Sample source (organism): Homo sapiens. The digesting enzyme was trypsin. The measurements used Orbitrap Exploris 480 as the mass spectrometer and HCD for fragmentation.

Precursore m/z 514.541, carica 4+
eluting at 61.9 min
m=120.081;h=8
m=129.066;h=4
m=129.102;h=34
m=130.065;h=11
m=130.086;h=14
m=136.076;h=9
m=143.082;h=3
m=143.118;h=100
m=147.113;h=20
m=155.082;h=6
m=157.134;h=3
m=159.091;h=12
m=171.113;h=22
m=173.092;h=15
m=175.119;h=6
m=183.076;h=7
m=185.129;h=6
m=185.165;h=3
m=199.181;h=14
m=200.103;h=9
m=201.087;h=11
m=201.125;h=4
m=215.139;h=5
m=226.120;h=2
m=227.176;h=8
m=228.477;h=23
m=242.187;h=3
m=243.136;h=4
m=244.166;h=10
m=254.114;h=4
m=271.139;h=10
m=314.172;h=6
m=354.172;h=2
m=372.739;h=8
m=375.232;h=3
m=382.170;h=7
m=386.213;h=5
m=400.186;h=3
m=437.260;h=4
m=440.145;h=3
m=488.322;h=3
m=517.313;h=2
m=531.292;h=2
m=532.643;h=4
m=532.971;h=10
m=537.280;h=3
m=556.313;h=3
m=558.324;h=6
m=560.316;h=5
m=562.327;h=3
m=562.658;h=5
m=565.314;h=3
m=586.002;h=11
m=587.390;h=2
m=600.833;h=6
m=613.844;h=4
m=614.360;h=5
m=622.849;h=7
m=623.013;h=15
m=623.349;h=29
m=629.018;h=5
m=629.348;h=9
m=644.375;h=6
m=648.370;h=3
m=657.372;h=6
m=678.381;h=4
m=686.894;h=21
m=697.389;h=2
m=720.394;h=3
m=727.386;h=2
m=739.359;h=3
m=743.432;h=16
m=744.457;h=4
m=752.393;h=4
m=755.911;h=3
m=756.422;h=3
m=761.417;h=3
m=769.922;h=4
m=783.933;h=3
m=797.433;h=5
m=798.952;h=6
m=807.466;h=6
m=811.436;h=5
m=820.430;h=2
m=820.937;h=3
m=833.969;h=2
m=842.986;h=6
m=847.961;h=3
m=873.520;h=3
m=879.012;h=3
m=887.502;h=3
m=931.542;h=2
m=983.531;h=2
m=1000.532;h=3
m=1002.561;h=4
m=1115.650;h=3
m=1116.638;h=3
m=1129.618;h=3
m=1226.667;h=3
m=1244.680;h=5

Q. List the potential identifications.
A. GLEAAQIKELEELRQTVK 99%

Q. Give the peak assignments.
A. 129.10: y1-18; 130.09: y1-17; 143.12: a2; 147.11: y1; 171.11: b2; 271.14: int(AAQ); 314.17: int(LEA); 372.74: y6^2+; 386.21: int(RQT); 400.19: int(EAAQ); 437.26: y7^2+; 558.32: y9^2+; 562.33: y14^3+; 562.66: y14^3+ M+1; 586.00: y15^3+; 613.84: y10-18^2+; 614.36: y5-17; 622.85: y10^2+; 629.02: y16^3+; 629.35: y16^3+ M+1; 678.38: y11-17^2+; 686.89: y11^2+; 743.43: y12^2+; 798.95: y13-17^2+; 807.47: y13^2+; 833.97: y14-18^2+; 842.99: y14^2+; 873.52: y7; 1002.56: y8; 1115.65: y9; 1226.67: y10-18; 1244.68: y10

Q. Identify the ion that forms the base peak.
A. What appears at m/z 143.118 is a2, namely the first 2 residues (GL), charge 1+, minus CO.

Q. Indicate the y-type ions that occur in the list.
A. y1, y6, y7, y8, y9, y10, y11, y12, y13, y14, y15 and y16.